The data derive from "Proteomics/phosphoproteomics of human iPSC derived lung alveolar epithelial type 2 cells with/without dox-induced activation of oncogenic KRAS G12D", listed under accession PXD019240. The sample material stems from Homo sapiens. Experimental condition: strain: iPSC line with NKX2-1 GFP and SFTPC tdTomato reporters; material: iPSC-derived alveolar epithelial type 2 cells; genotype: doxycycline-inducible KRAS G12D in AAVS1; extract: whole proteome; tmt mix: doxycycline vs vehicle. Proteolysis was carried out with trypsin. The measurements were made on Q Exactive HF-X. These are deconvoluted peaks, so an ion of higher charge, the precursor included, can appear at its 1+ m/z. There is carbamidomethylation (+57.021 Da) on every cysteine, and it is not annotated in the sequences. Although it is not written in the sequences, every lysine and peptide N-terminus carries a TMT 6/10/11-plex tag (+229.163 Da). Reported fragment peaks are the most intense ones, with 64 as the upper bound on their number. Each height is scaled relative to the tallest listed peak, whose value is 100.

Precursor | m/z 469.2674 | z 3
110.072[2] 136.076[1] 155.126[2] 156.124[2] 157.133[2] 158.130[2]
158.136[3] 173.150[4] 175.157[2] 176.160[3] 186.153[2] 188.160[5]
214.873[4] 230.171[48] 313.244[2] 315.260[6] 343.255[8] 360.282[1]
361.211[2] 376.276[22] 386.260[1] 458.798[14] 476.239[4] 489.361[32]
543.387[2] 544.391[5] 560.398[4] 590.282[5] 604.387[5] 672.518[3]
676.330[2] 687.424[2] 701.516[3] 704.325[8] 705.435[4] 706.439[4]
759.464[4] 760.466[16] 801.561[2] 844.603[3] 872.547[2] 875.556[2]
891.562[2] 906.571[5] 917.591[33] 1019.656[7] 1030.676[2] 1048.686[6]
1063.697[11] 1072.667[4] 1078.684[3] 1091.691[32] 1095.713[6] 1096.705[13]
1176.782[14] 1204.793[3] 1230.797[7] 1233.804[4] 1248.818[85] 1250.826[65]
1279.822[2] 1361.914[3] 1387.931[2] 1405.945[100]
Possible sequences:
  MDNNAAAIK 90%
Formula: C54[13C]8H106N14[15N]2O18S
Theoretical neutral mass: 1404.7801 Da
Precursor mass error: +0.2 ppm
Matched intensity: 19%
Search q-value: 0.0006
Source protein: Ubiquitin-protein ligase E3A (UBE3A, Q05086)
Protein's organism: Homo sapiens
Precursor neutral mass: 1404.780 Da
Fragment annotation:
230.171,intact tag
361.211,b1
376.276,y1
476.239,b2
489.361,y2
560.398,y3
590.282,b3
676.330,a4
704.325,b4